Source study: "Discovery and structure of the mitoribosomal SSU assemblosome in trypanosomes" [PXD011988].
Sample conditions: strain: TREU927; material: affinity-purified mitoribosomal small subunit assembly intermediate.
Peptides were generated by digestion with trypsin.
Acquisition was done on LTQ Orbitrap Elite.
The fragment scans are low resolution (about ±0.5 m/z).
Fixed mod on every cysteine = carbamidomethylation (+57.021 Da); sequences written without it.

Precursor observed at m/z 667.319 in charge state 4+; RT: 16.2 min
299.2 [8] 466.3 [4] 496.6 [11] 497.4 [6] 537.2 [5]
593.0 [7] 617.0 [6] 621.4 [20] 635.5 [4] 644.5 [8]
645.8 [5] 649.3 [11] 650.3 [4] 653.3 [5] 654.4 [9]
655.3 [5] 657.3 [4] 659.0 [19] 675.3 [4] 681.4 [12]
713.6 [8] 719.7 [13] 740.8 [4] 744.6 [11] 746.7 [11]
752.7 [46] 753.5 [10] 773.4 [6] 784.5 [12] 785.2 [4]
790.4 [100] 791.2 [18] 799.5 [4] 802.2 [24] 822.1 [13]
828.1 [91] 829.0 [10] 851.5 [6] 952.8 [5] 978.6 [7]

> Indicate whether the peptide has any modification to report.
Modifications to report: none.

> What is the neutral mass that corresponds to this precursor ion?
Neutral mass = 4 × (m/z − 1.00728) = 2665.247 Da.

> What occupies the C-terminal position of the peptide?
Arginine (R).

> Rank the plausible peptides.
GQIIVDHTTVDAETSRECAHEAAR, almost certain, 99%

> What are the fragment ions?
496.6: y13+++, 644.5: y11++, 654.4: y6+, 655.3: y6+ M+1, 681.4: b13-H2O++ or y18+++, 719.7: y19+++, 740.8: b14++, 744.6: y13++, 752.7: y20+++, 784.5: b15++, 790.4: y21+++, 802.2: y14++, 828.1: y22+++, 851.5: y15++, 952.8: y17++

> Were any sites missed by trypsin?
1 found, after R16.

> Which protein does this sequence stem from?
Dehydrogenase-like protein (Tb03.27F10.410, Q57WY0), residues 106 to 129.